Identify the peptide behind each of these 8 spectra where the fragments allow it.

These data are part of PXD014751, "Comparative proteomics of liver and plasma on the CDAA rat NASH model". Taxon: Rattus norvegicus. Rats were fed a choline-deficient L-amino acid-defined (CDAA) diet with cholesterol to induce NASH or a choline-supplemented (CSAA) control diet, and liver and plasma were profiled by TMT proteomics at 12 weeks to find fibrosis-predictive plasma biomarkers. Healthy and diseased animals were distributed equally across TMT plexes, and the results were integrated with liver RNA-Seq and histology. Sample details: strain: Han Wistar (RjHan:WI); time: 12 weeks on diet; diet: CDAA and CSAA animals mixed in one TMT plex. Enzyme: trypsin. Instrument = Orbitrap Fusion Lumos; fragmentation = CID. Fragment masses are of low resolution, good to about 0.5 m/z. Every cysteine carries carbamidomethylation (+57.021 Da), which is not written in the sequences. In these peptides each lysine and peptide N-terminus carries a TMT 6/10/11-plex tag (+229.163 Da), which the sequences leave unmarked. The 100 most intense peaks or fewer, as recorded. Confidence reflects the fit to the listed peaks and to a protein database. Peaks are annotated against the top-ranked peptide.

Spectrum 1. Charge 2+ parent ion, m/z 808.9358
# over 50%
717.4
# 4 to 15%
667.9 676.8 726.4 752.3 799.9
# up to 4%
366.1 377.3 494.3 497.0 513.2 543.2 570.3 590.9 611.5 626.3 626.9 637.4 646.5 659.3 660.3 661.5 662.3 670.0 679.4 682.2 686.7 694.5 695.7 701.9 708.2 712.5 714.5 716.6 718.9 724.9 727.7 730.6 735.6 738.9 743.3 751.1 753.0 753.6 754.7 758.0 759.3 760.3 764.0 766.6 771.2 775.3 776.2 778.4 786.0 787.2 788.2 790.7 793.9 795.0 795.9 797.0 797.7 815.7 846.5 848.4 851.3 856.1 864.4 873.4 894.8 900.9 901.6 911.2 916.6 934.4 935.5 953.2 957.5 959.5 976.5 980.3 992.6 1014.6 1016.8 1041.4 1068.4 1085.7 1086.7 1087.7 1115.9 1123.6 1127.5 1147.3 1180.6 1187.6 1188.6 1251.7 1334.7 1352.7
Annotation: 682.2 (y7), 935.5 (b7), 1123.6 (b9 +GM), 1251.7 (b11 +GA), 799.9 (precursor-18^2)
Plausible peptides:
1. FLFGGLAGMGATVF (prob. 90%)
Monoisotopic mass: 1615.8635 Da | Share of listed intensity explained: 9% | Source protein: Mitochondrial 2-oxoglutarate/malate carrier protein (Slc25a11, P97700)

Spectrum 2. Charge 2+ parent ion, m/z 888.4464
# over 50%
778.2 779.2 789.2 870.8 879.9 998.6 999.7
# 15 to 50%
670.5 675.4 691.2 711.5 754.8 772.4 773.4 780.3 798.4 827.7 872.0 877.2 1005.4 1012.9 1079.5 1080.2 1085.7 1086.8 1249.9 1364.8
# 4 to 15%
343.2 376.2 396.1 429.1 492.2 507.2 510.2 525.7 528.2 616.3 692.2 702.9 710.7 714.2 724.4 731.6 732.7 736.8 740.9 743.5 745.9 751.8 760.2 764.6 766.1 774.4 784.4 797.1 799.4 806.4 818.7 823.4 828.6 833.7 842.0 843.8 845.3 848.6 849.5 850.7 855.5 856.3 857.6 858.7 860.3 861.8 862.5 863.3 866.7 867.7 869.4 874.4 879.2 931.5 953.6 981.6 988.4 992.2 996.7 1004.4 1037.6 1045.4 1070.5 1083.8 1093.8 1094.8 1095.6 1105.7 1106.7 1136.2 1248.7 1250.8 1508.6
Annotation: 528.2 (y5), 691.2 (y6 +Y), 778.2 (y7 +S), 1004.4 (y9 +LL), 343.2 (b1 +L), 772.4 (b6), 998.6 (b8 +LL), 1085.7 (b9 +S), 1248.7 (b10 +Y), 396.1 (y4-17), 510.2 (y5-18), 760.2 (y7-18), 857.6 (a7), 692.2 (y6+i), 773.4 (b6+i)
Plausible peptides:
1. LSDGGLLLSYDGSSY (prob. 75%)

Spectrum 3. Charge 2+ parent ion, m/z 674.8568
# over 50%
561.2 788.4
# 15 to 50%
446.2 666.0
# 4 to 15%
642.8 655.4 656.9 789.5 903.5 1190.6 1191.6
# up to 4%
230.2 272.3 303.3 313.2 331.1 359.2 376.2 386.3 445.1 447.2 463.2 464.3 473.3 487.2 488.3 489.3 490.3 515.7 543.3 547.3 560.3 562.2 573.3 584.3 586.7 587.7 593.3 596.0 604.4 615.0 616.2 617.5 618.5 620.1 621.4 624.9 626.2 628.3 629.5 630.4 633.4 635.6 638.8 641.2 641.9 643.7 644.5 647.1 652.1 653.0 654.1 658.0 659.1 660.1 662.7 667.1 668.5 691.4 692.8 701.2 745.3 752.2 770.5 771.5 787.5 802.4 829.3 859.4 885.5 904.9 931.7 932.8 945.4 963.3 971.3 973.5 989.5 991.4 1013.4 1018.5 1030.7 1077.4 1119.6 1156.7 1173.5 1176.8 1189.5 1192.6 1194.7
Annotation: 376.2 (y1 +K), 547.3 (y3 +GN), 604.4 (y4 +G), 788.4 (y6 +PS), 903.5 (y7 +D), 1018.5 (y8 +D), 446.2 (b2 +TD), 561.2 (b3 +D), 973.5 (b8), 770.5 (y6-18), 630.4 (a4), 666.0 (precursor-18^2), 447.2 (b2+i), 562.2 (b3+i), 771.5 (y6-18+i), 789.5 (y6+i)
Plausible peptides:
1. TDDPSGGNK (prob. 99%)
Monoisotopic mass: 1347.7036 Da | Share of listed intensity explained: 66%

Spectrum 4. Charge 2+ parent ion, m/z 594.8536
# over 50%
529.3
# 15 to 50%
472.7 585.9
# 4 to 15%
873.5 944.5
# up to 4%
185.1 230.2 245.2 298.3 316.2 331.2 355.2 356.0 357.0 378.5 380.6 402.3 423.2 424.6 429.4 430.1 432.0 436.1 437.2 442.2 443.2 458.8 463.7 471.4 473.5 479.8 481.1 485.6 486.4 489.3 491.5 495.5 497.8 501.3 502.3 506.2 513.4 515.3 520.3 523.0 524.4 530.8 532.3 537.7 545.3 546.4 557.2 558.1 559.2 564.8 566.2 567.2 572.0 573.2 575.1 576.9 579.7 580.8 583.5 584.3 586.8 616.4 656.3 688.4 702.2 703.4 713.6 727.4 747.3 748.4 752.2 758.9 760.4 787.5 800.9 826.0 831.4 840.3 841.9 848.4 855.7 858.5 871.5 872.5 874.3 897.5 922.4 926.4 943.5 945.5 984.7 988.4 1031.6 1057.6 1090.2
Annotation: 245.2 (y2 +LL), 501.3 (b3 +TAV), 873.5 (b7), 944.5 (b8 +A), 585.9 (precursor-18^2), 502.3 (b3+i), 874.3 (b7+i), 945.5 (b8+i)
Plausible peptides:
1. TAVDSGIALL (prob. 90%)
Monoisotopic mass: 1187.6964 Da | Share of listed intensity explained: 21% | Source protein: Carbamoyl-phosphate synthase [ammonia], mitochondrial (Cps1, P07756)

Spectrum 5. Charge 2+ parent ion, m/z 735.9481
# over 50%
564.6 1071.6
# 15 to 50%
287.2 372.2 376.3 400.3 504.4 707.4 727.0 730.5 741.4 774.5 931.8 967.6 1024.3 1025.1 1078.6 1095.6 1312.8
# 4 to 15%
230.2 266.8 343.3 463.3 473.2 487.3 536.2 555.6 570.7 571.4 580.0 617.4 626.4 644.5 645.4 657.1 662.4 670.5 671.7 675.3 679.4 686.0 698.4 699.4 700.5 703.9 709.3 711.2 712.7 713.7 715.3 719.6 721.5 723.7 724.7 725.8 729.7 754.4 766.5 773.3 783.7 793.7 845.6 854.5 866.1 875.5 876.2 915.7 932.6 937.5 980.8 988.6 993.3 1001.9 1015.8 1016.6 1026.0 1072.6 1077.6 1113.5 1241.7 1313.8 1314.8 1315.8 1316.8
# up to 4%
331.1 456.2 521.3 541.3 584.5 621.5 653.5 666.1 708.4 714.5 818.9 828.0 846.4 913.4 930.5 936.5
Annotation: 376.3 (y1 +K), 504.4 (y2 +Q), 617.4 (y3 +I), 730.5 (y4 +L), 845.6 (y5 +D), 1071.6 (y7 +PE), 287.2 (b1 +G), 400.3 (b2 +L), 626.4 (b4 +PE), 741.4 (b5 +D), 854.5 (b6 +L), 967.6 (b7 +I), 1095.6 (b8 +Q), 1077.6 (b8-18), 1078.6 (b8-17), 372.2 (a2), 727.0 (precursor-18^2), 846.4 (y5+i), 1072.6 (y7+i)
Plausible peptides:
1. GLPEDLIQK (prob. 99%)
Monoisotopic mass: 1469.8859 Da | Share of listed intensity explained: 39% | Source protein: Fatty acid-binding protein, liver (Fabp1, P02692)

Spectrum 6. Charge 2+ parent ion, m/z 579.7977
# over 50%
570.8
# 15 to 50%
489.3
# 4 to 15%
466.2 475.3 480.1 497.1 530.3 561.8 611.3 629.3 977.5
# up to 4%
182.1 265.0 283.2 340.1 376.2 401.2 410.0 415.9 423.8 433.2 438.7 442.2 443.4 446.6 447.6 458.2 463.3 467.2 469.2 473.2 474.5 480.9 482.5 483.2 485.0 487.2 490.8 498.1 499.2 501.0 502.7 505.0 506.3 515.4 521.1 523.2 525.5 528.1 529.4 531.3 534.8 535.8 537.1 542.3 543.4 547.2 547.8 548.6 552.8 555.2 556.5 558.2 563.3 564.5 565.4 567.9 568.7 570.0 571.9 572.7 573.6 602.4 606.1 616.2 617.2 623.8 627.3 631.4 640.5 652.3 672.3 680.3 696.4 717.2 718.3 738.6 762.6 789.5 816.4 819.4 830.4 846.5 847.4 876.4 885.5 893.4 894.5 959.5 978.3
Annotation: 487.2 (y4), 442.2 (b2 +LV), 672.3 (b4 +TE), 819.4 (b5 +M(ox)), 876.4 (b6 +G), 977.5 (b7 +T), 570.8 (precursor-18^2), 443.4 (b2+i), 978.3 (b7+i)
Plausible peptides:
1. LVTEM(ox)GTY (prob. 90%)
Monoisotopic mass: 1157.5841 Da | Share of listed intensity explained: 41% | Source protein: Coatomer subunit beta (Copb1, P23514)

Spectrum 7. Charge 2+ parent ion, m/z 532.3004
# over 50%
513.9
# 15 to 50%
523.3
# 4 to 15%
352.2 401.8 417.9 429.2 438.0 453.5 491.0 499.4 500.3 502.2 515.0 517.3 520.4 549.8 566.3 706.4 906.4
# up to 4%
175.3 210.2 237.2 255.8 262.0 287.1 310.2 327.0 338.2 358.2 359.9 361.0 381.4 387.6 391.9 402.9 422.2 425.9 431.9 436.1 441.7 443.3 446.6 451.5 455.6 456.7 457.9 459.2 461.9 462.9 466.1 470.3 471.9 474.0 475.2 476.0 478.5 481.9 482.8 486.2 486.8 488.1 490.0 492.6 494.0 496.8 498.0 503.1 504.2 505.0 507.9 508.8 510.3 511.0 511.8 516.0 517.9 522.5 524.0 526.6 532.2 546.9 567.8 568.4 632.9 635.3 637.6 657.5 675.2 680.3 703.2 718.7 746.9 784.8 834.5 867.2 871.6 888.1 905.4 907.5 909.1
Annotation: 635.3 (y5), 706.4 (y6 +A), 358.2 (b1 +Q), 429.2 (b2 +A), 566.3 (b3 +H), 523.3 (precursor-18^2)
Plausible peptides:
1. QAHHVSR (prob. 90%)
Monoisotopic mass: 1062.5886 Da | Share of listed intensity explained: 13%

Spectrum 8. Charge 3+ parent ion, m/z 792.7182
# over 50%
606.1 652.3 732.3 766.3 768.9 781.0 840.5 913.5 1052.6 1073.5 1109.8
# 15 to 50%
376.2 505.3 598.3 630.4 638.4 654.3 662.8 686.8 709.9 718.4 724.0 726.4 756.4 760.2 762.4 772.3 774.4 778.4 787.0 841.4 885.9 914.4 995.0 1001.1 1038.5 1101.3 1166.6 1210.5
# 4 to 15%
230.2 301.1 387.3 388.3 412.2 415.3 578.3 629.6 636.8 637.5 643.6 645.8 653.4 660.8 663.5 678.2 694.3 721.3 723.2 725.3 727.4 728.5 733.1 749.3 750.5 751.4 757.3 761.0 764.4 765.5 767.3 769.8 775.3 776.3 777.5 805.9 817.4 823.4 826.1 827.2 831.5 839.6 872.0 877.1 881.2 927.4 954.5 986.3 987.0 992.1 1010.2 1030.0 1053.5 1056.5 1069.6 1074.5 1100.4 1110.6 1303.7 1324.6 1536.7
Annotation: 376.2 (y1 +K), 505.3 (y2 +E), 766.3 (y4 +CT), 913.5 (y5 +F), 1073.5 (y6 +C), 1210.5 (y7 +H), 606.1 (y7^2), 1324.6 (y8 +N), 662.8 (y8^2), 1536.7 (y10 +PD), 768.9 (y10^2), 826.1 (y11^2 +N), 995.0 (y14^2 +PLQ), 1038.5 (y15^2 +S), 301.1 (b1 +A), 388.3 (b2 +S), 598.3 (b4 +PL), 726.4 (b5 +Q), 840.5 (b6 +N), 1052.6 (b8 +PD), 1166.6 (b9 +N), 1303.7 (b10 +H), 652.3 (b10^2), 732.3 (b11^2 +C), 805.9 (b12^2 +F), 885.9 (b13^2 +C), 1001.1 (b15^2 +TE), 749.3 (y4-17), 1056.5 (y6-17), 823.4 (b6-17), 643.6 (b10-18^2), 723.2 (b11-18^2), 992.1 (b15-18^2), 787.0 (precursor-18^3), 727.4 (b5+i), 767.3 (y4+i), 841.4 (b6+i), 914.4 (y5+i), 1053.5 (b8+i), 1074.5 (y6+i)
Plausible peptides:
1. ASPLQNPDNHCFCTEK (prob. 99%)
Monoisotopic mass: 2375.1404 Da | Share of listed intensity explained: 59%